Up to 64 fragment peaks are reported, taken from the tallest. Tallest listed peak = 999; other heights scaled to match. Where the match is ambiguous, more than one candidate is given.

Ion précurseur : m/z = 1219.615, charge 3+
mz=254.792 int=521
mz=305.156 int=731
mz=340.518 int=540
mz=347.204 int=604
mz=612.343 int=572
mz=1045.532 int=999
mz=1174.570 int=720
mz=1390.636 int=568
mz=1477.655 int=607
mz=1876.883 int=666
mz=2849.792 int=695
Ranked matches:
* QLPYLVGNVVELLDLDPTAESSEEGANIDLDATR - 0.60
* another sequence or form - 0.40
Fragment ions:
347.204: y3 +ATR
1045.532: y10
1174.570: y11 +E
1390.636: y13 +SE
1477.655: y14 +S

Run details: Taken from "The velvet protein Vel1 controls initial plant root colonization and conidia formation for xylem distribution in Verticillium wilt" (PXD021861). Taxonomy: Verticillium dahliae JR2. Recorded for this sample: strain: JR2; material: mycelium; medium: potato dextrose medium; time: 72 h growth; extract: GFP-Trap affinity pull-down. The peptides come from proteins digested with trypsin. Source instrument: Q Exactive HF. Fragment peaks have been charge-reduced to 1+ wherever their charge could be determined.